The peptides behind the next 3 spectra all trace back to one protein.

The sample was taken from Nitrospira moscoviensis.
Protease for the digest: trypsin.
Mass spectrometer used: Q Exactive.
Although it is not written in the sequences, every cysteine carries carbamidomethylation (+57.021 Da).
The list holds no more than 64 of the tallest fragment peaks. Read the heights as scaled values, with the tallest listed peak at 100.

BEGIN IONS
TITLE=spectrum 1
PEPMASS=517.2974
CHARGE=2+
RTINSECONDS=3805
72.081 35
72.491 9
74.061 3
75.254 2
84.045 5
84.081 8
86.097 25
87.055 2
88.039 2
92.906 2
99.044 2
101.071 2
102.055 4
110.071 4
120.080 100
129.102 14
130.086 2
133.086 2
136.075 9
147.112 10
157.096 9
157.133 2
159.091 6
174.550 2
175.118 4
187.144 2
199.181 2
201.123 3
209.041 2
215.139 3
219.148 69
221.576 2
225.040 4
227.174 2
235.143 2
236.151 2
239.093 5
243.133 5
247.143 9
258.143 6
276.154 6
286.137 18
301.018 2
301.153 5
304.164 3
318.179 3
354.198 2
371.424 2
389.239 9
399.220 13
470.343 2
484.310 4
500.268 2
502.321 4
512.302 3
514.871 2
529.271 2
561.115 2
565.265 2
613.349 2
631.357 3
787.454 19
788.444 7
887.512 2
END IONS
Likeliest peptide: FVGVELLEK
Posterior probability: 99%
Could also be: none
Peak identities: 72.081 -> immonium V, 84.045 -> immonium E-H2O, 84.081 -> immonium K-NH3, 86.097 -> immonium L/I, 102.055 -> immonium E, 120.080 -> immonium F, 129.102 -> y1-H2O, 130.086 -> y1-NH3, 147.112 -> y1, 157.096 -> internal VG, 199.181 -> internal LL-CO, 215.139 -> internal EL-CO, 219.148 -> a2, 227.174 -> internal LL, 243.133 -> internal EL, 247.143 -> b2, 258.143 -> y2-H2O, 276.154 -> y2, 286.137 -> internal GVE, 304.164 -> b3, 389.239 -> y3, 399.220 -> internal GVEL, 484.310 -> y4-H2O, 502.321 -> y4, 613.349 -> y5-H2O, 631.357 -> y5, 787.454 -> y7

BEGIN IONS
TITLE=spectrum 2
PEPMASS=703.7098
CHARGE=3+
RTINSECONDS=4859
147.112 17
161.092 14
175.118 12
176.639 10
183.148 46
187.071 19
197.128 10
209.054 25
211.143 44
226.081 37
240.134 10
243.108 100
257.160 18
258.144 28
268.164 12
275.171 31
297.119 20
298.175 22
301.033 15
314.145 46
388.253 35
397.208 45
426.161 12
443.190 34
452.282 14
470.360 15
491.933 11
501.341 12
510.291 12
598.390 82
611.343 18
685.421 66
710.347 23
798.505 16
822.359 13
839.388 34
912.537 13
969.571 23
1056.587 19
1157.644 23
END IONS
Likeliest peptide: NQAEPIGEITSGNLSPLLQK
Posterior probability: 99%
Could also be: none
Peak identities: 147.112 -> y1, 183.148 -> internal PI-CO, 187.071 -> internal GE, 211.143 -> internal PI, 226.081 -> b2-NH3, 243.108 -> b2, 257.160 -> y2-H2O, 258.144 -> y2-NH3, 268.164 -> internal PIG, 275.171 -> y2, 297.119 -> b3-NH3, 298.175 -> internal LSP, 314.145 -> b3, 388.253 -> y3, 397.208 -> internal EPIG, 426.161 -> b4-NH3, 443.190 -> b4, 452.282 -> internal PLLQ, 501.341 -> y4, 510.291 -> internal PIGEI, 598.390 -> y5, 685.421 -> y6, 710.347 -> b7, 798.505 -> y7, 822.359 -> b8-NH3, 839.388 -> b8, 912.537 -> y8, 969.571 -> y9, 1157.644 -> y11

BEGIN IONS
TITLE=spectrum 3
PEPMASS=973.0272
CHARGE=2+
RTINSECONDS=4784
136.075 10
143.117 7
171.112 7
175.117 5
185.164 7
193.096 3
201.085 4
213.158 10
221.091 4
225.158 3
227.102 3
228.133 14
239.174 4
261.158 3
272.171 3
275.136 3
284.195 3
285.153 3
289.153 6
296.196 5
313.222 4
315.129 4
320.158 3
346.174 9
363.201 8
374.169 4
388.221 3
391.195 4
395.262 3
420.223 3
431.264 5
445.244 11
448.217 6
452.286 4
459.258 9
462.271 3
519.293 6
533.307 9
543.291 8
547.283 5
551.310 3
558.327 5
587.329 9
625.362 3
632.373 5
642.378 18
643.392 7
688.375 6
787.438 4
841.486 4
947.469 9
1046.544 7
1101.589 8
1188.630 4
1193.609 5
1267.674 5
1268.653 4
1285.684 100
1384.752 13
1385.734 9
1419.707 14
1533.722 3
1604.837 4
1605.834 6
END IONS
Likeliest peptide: GIGLGYVPSPYAQPGTVLR
Posterior probability: 99%
Could also be: none
Peak identities: 136.075 -> immonium Y, 143.117 -> a2, 171.112 -> b2, 175.117 -> y1, 193.096 -> internal GY-CO, 221.091 -> internal GY, 228.133 -> b3, 320.158 -> internal GYV, 391.195 -> internal GLGY, 543.291 -> b6-H2O, 625.362 -> y6-NH3, 841.486 -> y8, 1188.630 -> y11, 1267.674 -> y12-H2O, 1268.653 -> y12-NH3, 1285.684 -> y12, 1384.752 -> y13, 1604.837 -> y15, 1605.834 -> y15 M+1
Looks chimeric with: IVAENPEFVCVTPFAPR (2+, m/z 973.49): 213.158 -> b2, 272.171 -> y2, 284.195 -> b3, 587.329 -> y5, 688.375 -> y6, 787.438 -> y7, 947.469 -> y8, 1046.544 -> y9, 1193.609 -> y10, 1419.707 -> y12

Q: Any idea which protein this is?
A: Aminomethyltransferase (gcvT, A0A0K2G6S5).

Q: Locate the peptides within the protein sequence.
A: FVGVELLEK (284-292), NQAEPIGEITSGNLSPLLQK (305-324), GIGLGYVPSPYAQPGTVLR (325-343).

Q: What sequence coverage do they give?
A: They cover 48 of 367 residues (13%).